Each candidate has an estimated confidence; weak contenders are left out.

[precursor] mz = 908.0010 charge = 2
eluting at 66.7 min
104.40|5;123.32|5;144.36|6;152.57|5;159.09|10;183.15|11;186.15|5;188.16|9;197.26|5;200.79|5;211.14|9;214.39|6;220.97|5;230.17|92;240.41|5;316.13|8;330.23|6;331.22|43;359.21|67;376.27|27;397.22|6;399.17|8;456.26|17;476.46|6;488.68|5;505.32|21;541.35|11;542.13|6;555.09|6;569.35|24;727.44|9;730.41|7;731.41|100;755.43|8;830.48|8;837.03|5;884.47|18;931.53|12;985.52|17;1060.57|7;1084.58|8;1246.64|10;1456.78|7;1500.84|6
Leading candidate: (tmt)-EPIWETVPEEK(tmt) (confident, 99%)
Molecular formula: C78[13C]8H133N15[15N]2O25
Calculated mass: 1813.9868 Da
Error: +0.4 ppm
Matched intensity: 83%
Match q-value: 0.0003
Protein's organism: Oryctolagus cuniculus
Stretches of unproven order: P8-E9
Assignments: y4+ = 731.41, tag ion = 230.17, b1+ = 359.21, a1+ = 331.22, y1+ = 376.27, b3+ = 569.35, y2+ = 505.32, b5+ = 884.47, b6+ = 985.52, b2+ = 456.26, y6+ = 931.53, a3+ = 541.35, int(PI-CO) = 183.15, W immonium = 159.09, y8+ = 1246.64, a4+ = 727.44, int(PI) = 211.14, y5+ = 830.48, b4+ = 755.43, int(WE) = 316.13, b7+ = 1084.58, y7+ = 1060.57, y10+ = 1456.78, int(PIW) = 397.22

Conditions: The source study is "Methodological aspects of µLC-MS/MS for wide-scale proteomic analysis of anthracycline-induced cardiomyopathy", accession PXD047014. Sample organism: Oryctolagus cuniculus. The study tests whether microflow LC-MS/MS can replace nanoflow LC-MS/MS for deep TMT-based proteomics, applied to rabbit left ventricular myocardium from severe daunorubicin-induced cardiomyopathy. Three daunorubicin-treated and three saline control rabbits were TMT-labelled, pooled, and analysed after 1D or 2D (high-pH fractionation) separation. Conditions of this sample: strain: New Zealand White; material: left ventricular myocardium; tmt channels: daunorubicin-treated and saline control, 3 animals each. Digest: trypsin. The instrument in this experiment was Q Exactive; ions were fragmented by HCD.